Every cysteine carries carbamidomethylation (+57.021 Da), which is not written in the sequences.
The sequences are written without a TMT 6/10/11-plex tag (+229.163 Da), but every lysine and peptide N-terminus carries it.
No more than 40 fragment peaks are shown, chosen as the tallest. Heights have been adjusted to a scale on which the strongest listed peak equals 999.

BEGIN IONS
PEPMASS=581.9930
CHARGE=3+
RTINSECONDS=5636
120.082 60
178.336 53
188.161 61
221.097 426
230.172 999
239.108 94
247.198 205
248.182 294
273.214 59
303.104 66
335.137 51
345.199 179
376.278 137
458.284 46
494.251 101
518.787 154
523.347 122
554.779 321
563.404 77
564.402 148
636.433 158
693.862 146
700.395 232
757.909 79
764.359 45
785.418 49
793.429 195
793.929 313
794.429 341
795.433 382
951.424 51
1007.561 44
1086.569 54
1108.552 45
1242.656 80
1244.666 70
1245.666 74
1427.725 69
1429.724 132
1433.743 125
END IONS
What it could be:
  DIQGSLQDIFK plus a sodium ion in place of a proton (+21.982 Da), site not determined, probability 90%
Neutral mass: 1742.957 Da
Fragment assignments:
whole tag	230.172
y10^2	700.395
b1	345.199
y3	636.433
y1	376.278
y2	523.347
imm. F	120.082
b2	458.284
b8	1108.552

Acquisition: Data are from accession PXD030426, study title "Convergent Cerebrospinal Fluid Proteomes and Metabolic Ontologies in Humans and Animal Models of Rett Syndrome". The study's record names Homo sapiens and Rattus norvegicus. Protein digestion was performed with trypsin. Peptides were fragmented with HCD and the spectra were recorded on Orbitrap Fusion Lumos.